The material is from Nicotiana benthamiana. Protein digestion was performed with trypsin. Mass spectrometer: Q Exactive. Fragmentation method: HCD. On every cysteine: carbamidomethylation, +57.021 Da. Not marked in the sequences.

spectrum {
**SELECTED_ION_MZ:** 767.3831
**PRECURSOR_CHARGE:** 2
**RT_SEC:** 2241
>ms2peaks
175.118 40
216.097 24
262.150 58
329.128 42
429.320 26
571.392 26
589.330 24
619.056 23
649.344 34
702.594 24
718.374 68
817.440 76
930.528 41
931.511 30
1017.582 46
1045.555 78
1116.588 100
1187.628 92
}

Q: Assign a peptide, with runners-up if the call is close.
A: MSQAADLVELVDSR - near certain, 99%

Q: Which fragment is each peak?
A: 1116.588 (y10); 1187.628 (y11); 1045.555 (y9); 817.440 (y7); 718.374 (y6); 262.150 (y2); 329.128 (b3-H2O); 930.528 (y8); 175.118 (y1); 649.344 (y12-H2O++); 589.330 (y5); 216.097 (internal SQ)

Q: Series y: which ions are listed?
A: y1, y2, y5, y6, y7, y8, y9, y10 and y11.

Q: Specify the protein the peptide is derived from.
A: Biotin carboxyl carrier protein of acetyl-CoA carboxylase (LOC104239501, A0A1U7XZP5, Nicotiana sylvestris), residues 99 to 112 (other genes whose proteins hold it: 1).